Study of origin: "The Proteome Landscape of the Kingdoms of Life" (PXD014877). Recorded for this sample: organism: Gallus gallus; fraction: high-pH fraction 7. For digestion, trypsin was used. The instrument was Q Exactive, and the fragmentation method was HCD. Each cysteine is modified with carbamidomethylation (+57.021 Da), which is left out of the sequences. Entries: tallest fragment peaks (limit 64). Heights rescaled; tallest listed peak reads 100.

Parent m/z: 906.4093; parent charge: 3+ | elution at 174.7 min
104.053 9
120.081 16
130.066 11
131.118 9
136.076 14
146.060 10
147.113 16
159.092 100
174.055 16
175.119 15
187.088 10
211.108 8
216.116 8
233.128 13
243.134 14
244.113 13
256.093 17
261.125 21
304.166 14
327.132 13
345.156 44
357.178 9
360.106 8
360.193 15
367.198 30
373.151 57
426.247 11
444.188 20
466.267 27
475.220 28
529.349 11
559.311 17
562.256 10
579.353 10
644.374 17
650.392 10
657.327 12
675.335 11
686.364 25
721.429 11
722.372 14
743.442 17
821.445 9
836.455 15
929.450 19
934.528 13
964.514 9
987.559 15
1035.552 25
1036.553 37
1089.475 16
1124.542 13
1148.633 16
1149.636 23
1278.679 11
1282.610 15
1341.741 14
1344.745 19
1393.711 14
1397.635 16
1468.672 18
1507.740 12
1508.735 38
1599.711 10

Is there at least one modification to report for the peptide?
Nope.

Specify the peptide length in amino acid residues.
Residue count: 25.

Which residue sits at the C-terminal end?
Lysine [K].

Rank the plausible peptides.
AGWNAYIDNLMADGTCQDAAIVGYK
ID confidence: 90%
Not ruled out: none found

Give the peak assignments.
147.113 = y1; 367.198 = y3; 466.267 = y4; 579.353 = y5; 650.392 = y6; 721.429 = y7; 836.455 = y8; 964.514 = y9; 1124.542 = y10; 1282.610 = y12; 1397.635 = y13; 1468.672 = y14; 1599.711 = y15; 104.053 = Imm-M; 136.076 = Imm-Y; 159.092 = Imm-W